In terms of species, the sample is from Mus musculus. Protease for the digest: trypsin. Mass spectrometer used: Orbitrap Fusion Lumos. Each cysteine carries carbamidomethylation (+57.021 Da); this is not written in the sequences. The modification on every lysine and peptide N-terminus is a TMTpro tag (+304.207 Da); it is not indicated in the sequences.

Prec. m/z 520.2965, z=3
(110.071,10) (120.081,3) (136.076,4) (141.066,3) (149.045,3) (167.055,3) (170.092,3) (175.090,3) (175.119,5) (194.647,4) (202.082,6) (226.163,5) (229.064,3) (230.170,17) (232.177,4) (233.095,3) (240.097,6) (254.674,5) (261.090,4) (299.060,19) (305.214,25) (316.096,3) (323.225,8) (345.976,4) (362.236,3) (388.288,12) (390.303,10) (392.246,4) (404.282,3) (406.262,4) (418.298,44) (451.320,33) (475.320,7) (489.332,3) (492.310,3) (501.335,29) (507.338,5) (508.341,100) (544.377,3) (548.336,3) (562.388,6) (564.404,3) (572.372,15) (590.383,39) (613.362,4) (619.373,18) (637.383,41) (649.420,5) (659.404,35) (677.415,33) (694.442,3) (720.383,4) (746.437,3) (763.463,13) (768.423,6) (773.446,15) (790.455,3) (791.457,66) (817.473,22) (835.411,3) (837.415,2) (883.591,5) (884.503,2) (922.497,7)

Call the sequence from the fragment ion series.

A precursor at m/z 520.2965 with charge 3+ means a neutral mass of 1557.868 Da.

y fragments, read from the C-terminus, starting with one water and one proton (19.018):
y1 451.320: +432.302 = K(+304.21)
y2 508.341: +57.021 = G
y3 637.383: +129.042 = E
y4 768.423: +131.040 = M
How far from the last y ion to MH+? 790.45 = an open gap

b ladder (N-terminus first), start = proton (1.007):
b1 418.298: +417.291 = L/I with the terminal +304.21
b3 590.383: +172.085 = maybe A + T; order not shown
b4 677.415: +87.032 = S
b5 791.457: +114.042 = N
b6 922.497: +131.040 = M
The last b ion falls 618.37 short of MH+ minus water, which corresponds to maybe K(+304.21) + W; order not shown

Partial sequence: L[172.085]SNMEGK. Read L as L or I.

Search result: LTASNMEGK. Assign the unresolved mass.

172.085: TA, 172.085 by calculation
Peptide mass: 1557.868 Da (calculated).

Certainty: near certain
What each peak is: 202.082 -> internal SN, 226.163 -> y1++, 233.095 -> internal ME-CO, 254.674 -> y2++, 261.090 -> internal ME, 305.214 -> whole tag, 390.303 -> a1, 418.298 -> b1, 451.320 -> y1, 501.335 -> b2-H2O, 508.341 -> y2, 562.388 -> a3, 572.372 -> b3-H2O, 590.383 -> b3, 619.373 -> y3-H2O, 637.383 -> y3, 649.420 -> a4, 659.404 -> b4-H2O, 677.415 -> b4, 763.463 -> a5, 768.423 -> y4, 773.446 -> b5-H2O, 791.457 -> b5, 922.497 -> b6